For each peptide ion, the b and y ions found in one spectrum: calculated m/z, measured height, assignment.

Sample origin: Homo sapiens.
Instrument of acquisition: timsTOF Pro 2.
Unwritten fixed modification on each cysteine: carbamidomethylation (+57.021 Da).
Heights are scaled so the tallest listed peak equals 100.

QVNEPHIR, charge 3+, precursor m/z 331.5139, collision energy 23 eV
261.66 = 18.4 y4++
288.20 = 34.0 y2
425.26 = 32.0 y3
432.74 = 20.7 y7++
471.22 = 18.9 b4
522.31 = 100.0 y4
651.36 = 19.9 y5
765.40 = 9.3 y6

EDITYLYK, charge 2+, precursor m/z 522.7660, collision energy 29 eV
245.08 = 8.9 b2
310.18 = 33.6 y2
358.16 = 45.1 b3
423.26 = 75.2 y3
459.21 = 33.6 b4
586.32 = 73.4 y4
687.37 = 100.0 y5
800.46 = 37.2 y6
915.48 = 29.2 y7

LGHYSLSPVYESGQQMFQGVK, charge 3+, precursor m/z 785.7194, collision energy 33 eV
303.20 = 55.6 y3
419.22 = 68.8 y7++
428.22 = 56.2 b8++
431.26 = 83.3 y4
471.24 = 67.4 b4
477.76 = 47.9 b9++
483.25 = 60.4 y8++
511.76 = 80.6 y9++
555.27 = 54.2 y10++
559.29 = 31.2 b10++
578.33 = 47.2 y5
619.80 = 41.7 y11++
623.81 = 52.8 b11++
667.32 = 52.1 b12++
671.35 = 31.9 b6
701.33 = 59.0 y12++
709.37 = 62.5 y6
750.86 = 52.8 y13++
758.38 = 100.0 b7
759.86 = 63.2 b14++
799.39 = 49.3 y14++
823.89 = 70.8 b15++
837.43 = 44.4 y7
842.90 = 32.6 y15++
889.41 = 45.1 b16++
899.45 = 29.9 y16++
954.50 = 62.5 b9
965.49 = 24.3 y8
1022.51 = 79.2 y9
1024.49 = 8.3 y18++
1026.98 = 31.2 b18++
1055.49 = 58.3 b19++
1105.02 = 59.0 b20++
1109.54 = 21.5 y10
1117.57 = 54.9 b10
1238.58 = 16.0 y11
1246.61 = 59.0 b11
1333.64 = 39.6 b12
1401.65 = 38.2 y12
1518.72 = 41.0 b14

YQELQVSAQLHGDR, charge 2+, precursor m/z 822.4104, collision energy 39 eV
292.13 = 46.7 b2
347.17 = 100.0 y3
421.17 = 67.4 b3
484.23 = 52.2 y4
534.26 = 66.3 b4
662.31 = 62.0 b5
725.37 = 66.3 y6
761.38 = 45.7 b6
796.41 = 26.1 y7
883.44 = 59.8 y8
919.45 = 75.0 b8
982.51 = 26.1 y9
1047.51 = 59.8 b9
1110.57 = 64.1 y10
1160.59 = 45.7 b10
1223.65 = 62.0 y11

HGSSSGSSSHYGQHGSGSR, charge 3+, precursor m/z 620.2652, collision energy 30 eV
344.14 = 100.0 b8++
369.15 = 89.6 b4
456.18 = 84.0 b5
513.21 = 66.0 b6
543.25 = 74.5 y10++
600.28 = 26.4 y6
687.27 = 41.5 b8
745.82 = 55.7 y15++
774.30 = 78.3 b9
785.36 = 56.6 y8
789.34 = 50.0 y16++
832.85 = 83.0 y17++
861.36 = 51.9 y18++
1085.49 = 24.5 y10

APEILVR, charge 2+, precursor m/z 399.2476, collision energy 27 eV
274.19 = 13.0 y2
387.27 = 17.1 y3
500.36 = 36.4 y4
629.40 = 100.0 y5
726.45 = 20.0 y6

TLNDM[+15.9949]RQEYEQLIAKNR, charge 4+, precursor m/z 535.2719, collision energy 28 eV
329.18 = 16.1 b3
417.26 = 42.0 y3
488.29 = 100.0 y4
567.82 = 29.4 y9++
584.26 = 97.9 b9++
601.38 = 88.1 y5
712.81 = 47.6 b11++
714.46 = 58.1 y6
774.42 = 38.5 y12++
842.52 = 30.1 y7
875.40 = 32.9 b7
905.45 = 72.7 y14++
971.56 = 23.8 y8
1004.45 = 7.0 b8